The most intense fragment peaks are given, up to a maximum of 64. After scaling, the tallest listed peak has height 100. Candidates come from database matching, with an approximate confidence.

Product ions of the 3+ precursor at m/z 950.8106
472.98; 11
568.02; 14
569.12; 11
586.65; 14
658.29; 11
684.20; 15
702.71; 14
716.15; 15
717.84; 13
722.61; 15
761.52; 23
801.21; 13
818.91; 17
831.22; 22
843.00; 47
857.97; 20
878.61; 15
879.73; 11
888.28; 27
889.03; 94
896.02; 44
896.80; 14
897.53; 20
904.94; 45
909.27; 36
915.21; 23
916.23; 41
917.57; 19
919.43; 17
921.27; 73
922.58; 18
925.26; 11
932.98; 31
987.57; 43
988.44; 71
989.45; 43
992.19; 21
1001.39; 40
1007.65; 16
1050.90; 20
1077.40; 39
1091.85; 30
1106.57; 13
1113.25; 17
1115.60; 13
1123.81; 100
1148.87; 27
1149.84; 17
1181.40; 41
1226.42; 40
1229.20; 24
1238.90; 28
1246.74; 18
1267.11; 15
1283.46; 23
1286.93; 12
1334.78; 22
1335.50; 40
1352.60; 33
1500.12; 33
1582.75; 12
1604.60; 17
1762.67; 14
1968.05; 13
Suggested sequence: ESTGNDPLEVFEQAM[+15.9949]KNIM[+15.9949]PVLEVK (90%)
Modifications: oxidation on M15 and oxidation on M19
Molecular formula: C123H200N30O43S2
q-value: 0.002
Protein's organism: Trichococcus patagoniensis
Neutral mass: 2849.410 Da
Order not shown by the fragments: E1-T3, G4-N5, D6-V10, F11-Q13, A14-N17, I18-V24
Identified fragments:
- 472.98: y8(2+)
- 702.71: y12(2+)
- 904.94: y15(2+)
- 1181.40: y20(2+)
- 1267.11: y22(2+)
- 1352.60: b24(2+)
- 925.26: b9-18
- 1001.39: b18-18(2+)
- 684.20: b7-17 or y6
- 831.22: y7 or y14(2+)
- 1123.81: b20-18(2+) or y19(2+)
- 1238.90: y21(2+) or b22(2+)

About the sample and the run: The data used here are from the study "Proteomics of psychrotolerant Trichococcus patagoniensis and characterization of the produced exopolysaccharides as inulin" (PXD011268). The biological material was derived from Trichococcus patagoniensis. Conditions of this sample: strain: DSM 18806T; material: cells; treatment: growth at 0 °C; extract: French press lysate, in-gel tryptic digest; fraction: gel slice d. Proteolysis: trypsin. MS instrument: LTQ Orbitrap | fragmentation: CID. Fragment m/z values are accurate only to about 0.5.